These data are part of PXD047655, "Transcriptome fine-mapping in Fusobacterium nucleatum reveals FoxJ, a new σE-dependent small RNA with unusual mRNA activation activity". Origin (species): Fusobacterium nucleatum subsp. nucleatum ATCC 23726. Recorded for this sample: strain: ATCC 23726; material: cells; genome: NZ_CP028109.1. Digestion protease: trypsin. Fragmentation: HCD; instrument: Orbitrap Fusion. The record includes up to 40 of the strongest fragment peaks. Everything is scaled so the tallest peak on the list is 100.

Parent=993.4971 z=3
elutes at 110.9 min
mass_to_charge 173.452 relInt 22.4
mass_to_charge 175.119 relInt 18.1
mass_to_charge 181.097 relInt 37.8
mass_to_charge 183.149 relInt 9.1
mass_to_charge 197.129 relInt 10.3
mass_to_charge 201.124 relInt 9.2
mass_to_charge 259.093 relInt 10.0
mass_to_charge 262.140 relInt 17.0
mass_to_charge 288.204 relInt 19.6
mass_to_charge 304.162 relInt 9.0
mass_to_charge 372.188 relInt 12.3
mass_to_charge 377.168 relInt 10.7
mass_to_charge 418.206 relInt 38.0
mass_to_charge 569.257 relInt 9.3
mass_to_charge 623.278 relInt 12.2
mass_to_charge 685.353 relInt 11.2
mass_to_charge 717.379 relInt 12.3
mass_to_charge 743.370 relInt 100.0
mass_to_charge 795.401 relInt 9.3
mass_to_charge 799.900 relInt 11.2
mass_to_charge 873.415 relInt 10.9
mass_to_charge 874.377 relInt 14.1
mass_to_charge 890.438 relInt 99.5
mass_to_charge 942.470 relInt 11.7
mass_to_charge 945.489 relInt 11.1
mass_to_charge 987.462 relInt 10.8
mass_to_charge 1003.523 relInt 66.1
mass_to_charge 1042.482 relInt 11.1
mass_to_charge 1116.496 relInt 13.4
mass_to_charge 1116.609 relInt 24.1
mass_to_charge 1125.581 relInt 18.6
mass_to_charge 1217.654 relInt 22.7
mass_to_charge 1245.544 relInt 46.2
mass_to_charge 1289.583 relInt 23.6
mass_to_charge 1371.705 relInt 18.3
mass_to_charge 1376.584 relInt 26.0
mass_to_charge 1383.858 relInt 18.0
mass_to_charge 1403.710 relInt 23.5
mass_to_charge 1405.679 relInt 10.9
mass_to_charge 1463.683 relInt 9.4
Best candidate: KVEDNVENNYTVGLGETLIFPLDNER (confidence 90%)
PTMs: none
Molecular formula: C130H204N34O46
Theoretical neutral mass: 2977.4669 Da
Precursor error: +0.9 ppm
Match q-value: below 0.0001
From protein: Lipoprotein (HMPREF0397_1166, D5RD81)
Residues: 84-109
Taxon: Fusobacterium nucleatum
Observed mass: 2977.469 Da
Order not shown by the fragments: K1-V6, E7-N9, Y10-L14, G15-E16, P21-D23
Annotation:
mass_to_charge 173.452 relInt 22.4 ann ?
mass_to_charge 175.119 relInt 18.1 ann y1+
mass_to_charge 181.097 relInt 37.8 ann ?
mass_to_charge 183.149 relInt 9.1 ann ?
mass_to_charge 197.129 relInt 10.3 ann ?
mass_to_charge 201.124 relInt 9.2 ann int TV
mass_to_charge 259.093 relInt 10.0 ann ?
mass_to_charge 262.140 relInt 17.0 ann ?
mass_to_charge 288.204 relInt 19.6 ann ?
mass_to_charge 304.162 relInt 9.0 ann y2+
mass_to_charge 372.188 relInt 12.3 ann y6++
mass_to_charge 377.168 relInt 10.7 ann ?
mass_to_charge 418.206 relInt 38.0 ann y3+
mass_to_charge 569.257 relInt 9.3 ann b5-NH3+
mass_to_charge 623.278 relInt 12.2 ann ?
mass_to_charge 685.353 relInt 11.2 ann b6+
mass_to_charge 717.379 relInt 12.3 ann ?
mass_to_charge 743.370 relInt 100.0 ann y6+
mass_to_charge 795.401 relInt 9.3 ann ?
mass_to_charge 799.900 relInt 11.2 ann ?
mass_to_charge 873.415 relInt 10.9 ann y7-NH3+
mass_to_charge 874.377 relInt 14.1 ann ?
mass_to_charge 890.438 relInt 99.5 ann y7+
mass_to_charge 942.470 relInt 11.7 ann ?
mass_to_charge 945.489 relInt 11.1 ann ?
mass_to_charge 987.462 relInt 10.8 ann ?
mass_to_charge 1003.523 relInt 66.1 ann y8+
mass_to_charge 1042.482 relInt 11.1 ann b9+
mass_to_charge 1116.496 relInt 13.4 ann ?
mass_to_charge 1116.609 relInt 24.1 ann y9+
mass_to_charge 1125.581 relInt 18.6 ann ?
mass_to_charge 1217.654 relInt 22.7 ann y10+
mass_to_charge 1245.544 relInt 46.2 ann ?
mass_to_charge 1289.583 relInt 23.6 ann ?
mass_to_charge 1371.705 relInt 18.3 ann ?
mass_to_charge 1376.584 relInt 26.0 ann ?
mass_to_charge 1383.858 relInt 18.0 ann ?
mass_to_charge 1403.710 relInt 23.5 ann y12+
mass_to_charge 1405.679 relInt 10.9 ann ?
mass_to_charge 1463.683 relInt 9.4 ann ?